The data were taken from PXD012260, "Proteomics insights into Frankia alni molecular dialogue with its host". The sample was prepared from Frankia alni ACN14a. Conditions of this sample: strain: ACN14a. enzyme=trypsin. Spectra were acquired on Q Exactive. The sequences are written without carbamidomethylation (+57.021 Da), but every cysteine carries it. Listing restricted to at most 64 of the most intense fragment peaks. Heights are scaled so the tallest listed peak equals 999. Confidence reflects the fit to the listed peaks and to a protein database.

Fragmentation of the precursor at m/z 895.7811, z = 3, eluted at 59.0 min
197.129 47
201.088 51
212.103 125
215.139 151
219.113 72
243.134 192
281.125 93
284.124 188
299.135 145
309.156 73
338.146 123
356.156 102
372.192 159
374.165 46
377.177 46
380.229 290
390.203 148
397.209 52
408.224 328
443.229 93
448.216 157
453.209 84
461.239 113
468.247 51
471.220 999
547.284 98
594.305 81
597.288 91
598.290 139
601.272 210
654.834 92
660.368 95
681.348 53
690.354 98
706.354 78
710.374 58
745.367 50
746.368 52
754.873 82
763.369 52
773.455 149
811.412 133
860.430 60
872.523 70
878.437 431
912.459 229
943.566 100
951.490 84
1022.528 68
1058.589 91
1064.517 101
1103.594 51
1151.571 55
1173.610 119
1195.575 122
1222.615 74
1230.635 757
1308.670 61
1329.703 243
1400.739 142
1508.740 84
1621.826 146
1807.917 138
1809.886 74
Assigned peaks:
internal PV 197.129
internal AE 201.088
internal PGG 212.103
internal LT 215.139
internal PAD 284.124
y4-H2O+ 299.135
internal PGGP 309.156
y5-H2O+ 356.156
y5+ 374.165
internal PADL 397.209
internal PGGPV 408.224
b8-NH3++ 448.216
y6-H2O+ 453.209
internal PADLA 468.247
y6+ 471.220
internal PADLAE 597.288
b11++ 598.290
b5+ 601.272
b12++ 654.834
b13-H2O++ 681.348
b13++ 690.354
y9-H2O+ 706.354
b14++ 754.873
y10-H2O+ 763.369
b7+ 811.412
y11-H2O+ 860.430
y11+ 878.437
b8+ 912.459
y12+ 1064.517
b11+ 1195.575
b12+ 1308.670
b14+ 1508.740
b15+ 1621.826
b16+ 1807.917
Suggested sequence: TAYHQPLTPADLAELWPGGPVPGGSGP
Confidence in the match: strong
Modifications: none
Formula: C123H181N31O37
Share of listed intensity explained: 57%
Cleavages seen: 11 of 26
Source protein: DUF1704 domain-containing protein (FRAAL5442, Q0REN3)
Protein's organism: Frankia alni
Neutral mass: 2684.321 Da
Likely also present: ELFAVGDDAVLLVASDR (2+, m/z 895.47): b2+ 243.134, y3+ 377.177, b3+ 390.203, b4+ 461.239, y5+ 547.284, y6+ 660.368, y7+ 773.455, y8+ 872.523, y10+ 1058.589, y11+ 1173.610, y12+ 1230.635, y13+ 1329.703, y14+ 1400.739